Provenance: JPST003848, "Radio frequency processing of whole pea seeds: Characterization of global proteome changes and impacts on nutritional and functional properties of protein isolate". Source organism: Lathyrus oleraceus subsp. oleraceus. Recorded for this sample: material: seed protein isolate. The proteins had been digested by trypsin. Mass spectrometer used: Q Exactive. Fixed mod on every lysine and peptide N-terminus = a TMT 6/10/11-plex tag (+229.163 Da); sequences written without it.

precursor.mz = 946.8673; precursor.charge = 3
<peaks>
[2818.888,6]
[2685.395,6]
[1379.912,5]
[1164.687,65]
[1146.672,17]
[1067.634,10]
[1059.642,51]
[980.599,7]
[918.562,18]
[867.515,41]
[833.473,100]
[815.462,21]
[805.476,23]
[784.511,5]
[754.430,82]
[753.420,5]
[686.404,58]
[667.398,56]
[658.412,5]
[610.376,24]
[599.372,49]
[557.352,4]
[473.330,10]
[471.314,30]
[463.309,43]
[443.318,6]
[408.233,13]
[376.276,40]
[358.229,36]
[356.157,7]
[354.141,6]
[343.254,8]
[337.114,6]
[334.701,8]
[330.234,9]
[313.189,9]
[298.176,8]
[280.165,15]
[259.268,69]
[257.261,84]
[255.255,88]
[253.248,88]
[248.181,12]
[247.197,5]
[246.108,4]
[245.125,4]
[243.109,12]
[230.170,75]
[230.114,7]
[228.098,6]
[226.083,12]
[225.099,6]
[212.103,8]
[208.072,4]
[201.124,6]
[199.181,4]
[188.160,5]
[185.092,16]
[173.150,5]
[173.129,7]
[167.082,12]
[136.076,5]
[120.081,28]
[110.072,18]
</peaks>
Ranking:
- QLQSFLLSGTQNQPSLLSGFSK | 0.99
Mods: only the fixed ones
Monoisotopic mass: 2837.5693 Da
Mass error: +3.8 ppm
Share of listed intensity explained: 65%
Backbone bonds with an ion: 16 of 21
Cleavage: one end was not made by the enzyme
Ion assignments:
- 376.276: y1
- 463.309: y2
- 610.376: y3
- 667.398: y4
- 754.430: y5
- 867.515: y6
- 980.599: y7
- 1067.634: y8
- 1164.687: y9
- 358.229: b1
- 471.314: b2
- 599.372: b3
- 686.404: b4
- 833.473: b5
- 1059.642: b7
- 1146.672: b8
- 815.462: b5-H2O
- 330.234: a1
- 443.318: a2
- 658.412: a4
- 805.476: a5
- 167.082: internal-PS-H2O
- 173.129: internal-LS-CO
- 185.092: internal-PS
- 201.124: internal-LS
- 212.103: internal-TQ-H2O
- 228.098: internal-SGT-H2O
- 230.114: internal-TQ
- 243.109: internal-QN
- 246.108: internal-SGT
- 280.165: internal-PSL-H2O
- 298.176: internal-PSL
- 120.081: immonium F
- 230.170: cleaved tag